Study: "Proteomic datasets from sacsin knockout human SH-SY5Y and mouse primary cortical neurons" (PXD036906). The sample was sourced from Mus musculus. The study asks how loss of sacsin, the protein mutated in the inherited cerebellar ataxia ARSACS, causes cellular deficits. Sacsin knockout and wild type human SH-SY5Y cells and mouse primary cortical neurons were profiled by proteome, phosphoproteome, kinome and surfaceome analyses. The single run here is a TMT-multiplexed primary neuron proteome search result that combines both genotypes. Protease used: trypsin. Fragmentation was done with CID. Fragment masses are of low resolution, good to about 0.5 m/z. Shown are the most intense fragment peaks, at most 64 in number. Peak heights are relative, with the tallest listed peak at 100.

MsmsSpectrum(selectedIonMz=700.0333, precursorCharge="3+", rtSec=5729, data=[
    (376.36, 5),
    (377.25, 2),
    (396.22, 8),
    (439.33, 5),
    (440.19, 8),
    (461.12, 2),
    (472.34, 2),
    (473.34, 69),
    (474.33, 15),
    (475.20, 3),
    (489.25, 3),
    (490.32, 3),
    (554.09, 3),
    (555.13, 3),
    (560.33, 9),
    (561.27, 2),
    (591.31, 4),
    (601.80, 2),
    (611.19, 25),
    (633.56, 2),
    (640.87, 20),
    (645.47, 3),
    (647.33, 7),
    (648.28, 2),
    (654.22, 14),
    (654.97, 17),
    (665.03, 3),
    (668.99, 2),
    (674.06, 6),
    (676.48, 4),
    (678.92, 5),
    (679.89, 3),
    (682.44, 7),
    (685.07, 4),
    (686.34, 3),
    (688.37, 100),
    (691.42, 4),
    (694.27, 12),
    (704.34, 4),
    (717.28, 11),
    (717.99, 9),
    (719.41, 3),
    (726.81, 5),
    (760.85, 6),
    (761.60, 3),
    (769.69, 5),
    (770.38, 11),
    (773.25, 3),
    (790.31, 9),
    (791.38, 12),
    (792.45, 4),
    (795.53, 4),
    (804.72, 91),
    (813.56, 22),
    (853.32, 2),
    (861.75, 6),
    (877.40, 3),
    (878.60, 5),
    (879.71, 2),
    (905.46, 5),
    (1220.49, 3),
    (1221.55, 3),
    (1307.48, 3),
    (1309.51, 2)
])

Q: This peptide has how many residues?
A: Residues: 15.

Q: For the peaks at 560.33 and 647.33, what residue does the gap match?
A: The distance between the peaks is 87.00, which fits the residue mass of serine (S), 87.03.

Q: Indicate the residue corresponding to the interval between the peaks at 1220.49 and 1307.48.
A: gap=86.99; residue=serine (S); residue mass=87.03

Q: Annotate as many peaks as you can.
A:
376.36 y1
472.34 b2-H2O
473.34 y2
474.33 y2 13C
490.32 b2
560.33 y3
561.27 y3 13C
591.31 b3
611.19 b8^2+
647.33 y4
648.28 y4 13C
654.22 b9^2+
686.34 y5-H2O
694.27 precursor-H2O^3+
704.34 y5
717.28 b11-H2O^2+
719.41 b4
791.38 y6
792.45 y6 13C
804.72 y13^2+
813.56 b13^2+
878.60 y7
879.71 y7 13C
905.46 b5
1220.49 b8
1307.48 b9

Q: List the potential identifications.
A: [TMT6plex]-FITQWGEESSGSSPK[TMT6plex] 0.99

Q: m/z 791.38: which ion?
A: m/z 791.38, ion y6, the last 6 residues (SGSSPK), charge 1+.

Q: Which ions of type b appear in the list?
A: b2, b3, b4, b5, b8, b9 and b13.